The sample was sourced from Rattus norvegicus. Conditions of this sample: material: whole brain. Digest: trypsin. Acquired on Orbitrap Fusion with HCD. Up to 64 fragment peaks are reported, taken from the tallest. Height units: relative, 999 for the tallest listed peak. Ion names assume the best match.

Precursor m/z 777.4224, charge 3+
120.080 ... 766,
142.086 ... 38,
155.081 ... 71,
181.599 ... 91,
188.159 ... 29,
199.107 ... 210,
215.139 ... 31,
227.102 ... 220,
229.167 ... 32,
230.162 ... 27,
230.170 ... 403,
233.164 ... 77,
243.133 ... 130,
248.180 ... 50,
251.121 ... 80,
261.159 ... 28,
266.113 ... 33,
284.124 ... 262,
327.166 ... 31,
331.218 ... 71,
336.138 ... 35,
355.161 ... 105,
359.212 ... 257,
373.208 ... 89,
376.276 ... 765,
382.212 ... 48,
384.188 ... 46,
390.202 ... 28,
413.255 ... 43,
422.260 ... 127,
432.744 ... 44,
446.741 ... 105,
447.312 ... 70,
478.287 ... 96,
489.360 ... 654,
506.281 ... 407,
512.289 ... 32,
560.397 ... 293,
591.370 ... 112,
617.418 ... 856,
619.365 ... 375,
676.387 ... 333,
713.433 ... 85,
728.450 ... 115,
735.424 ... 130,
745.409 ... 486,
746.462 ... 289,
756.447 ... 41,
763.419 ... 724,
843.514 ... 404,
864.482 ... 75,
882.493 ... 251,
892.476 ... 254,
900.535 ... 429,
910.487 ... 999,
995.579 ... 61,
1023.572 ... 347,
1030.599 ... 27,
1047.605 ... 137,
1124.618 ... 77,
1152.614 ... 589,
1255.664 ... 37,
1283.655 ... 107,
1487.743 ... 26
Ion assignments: y1 +K(+229.16) 376.276, y2 +L 489.360, y3 +A 560.397, y4 +G 617.418, y5 +E 746.462, y6 +P 843.514, y6^2 422.260, y7 +G 900.535, y8 +F 1047.605, b1 +(+229.16)-E 359.212, b2 +F 506.281, b3 +I 619.365, b4 +G 676.387, b5 +S 763.419, b6 +F 910.487, b7 +L 1023.572, b8 +E 1152.614, b9 +M 1283.655, b11 +FG 1487.743, y5-H2O 728.450, y6-H2O^2 413.255, b5-H2O 745.409, b6-H2O 892.476, a1 331.218, a2 478.287, a3 591.370, a5 735.424, a6 882.493, a7 995.579, a8 1124.618, a9 1255.664, int GP 155.081, int PE-CO 199.107, int LE-CO 215.139, int PE 227.102, int FI-CO 233.164, int LE 243.133, int FI 261.159, int GPE-H2O 266.113, int GPE 284.124, int MFG 336.138, int PEGA 355.161, int FLE 390.202, immonium F 120.080, tag ion 230.170
Best hit: (+229.16)-EFIGSFLEMFGPEGALK(+229.16), probability 99%
PTMs: a TMT 6/10/11-plex tag on the N-terminus and a TMT 6/10/11-plex tag on K17
Formula: C104[13C]8H170N20[15N]2O29S
Theoretical neutral mass: 2329.2434 Da
Intensity explained: 92%
Protein match: Choline-phosphate cytidylyltransferase A (Pcyt1a, P19836)
Organism: Rattus norvegicus
Neutral mass: 2329.245 Da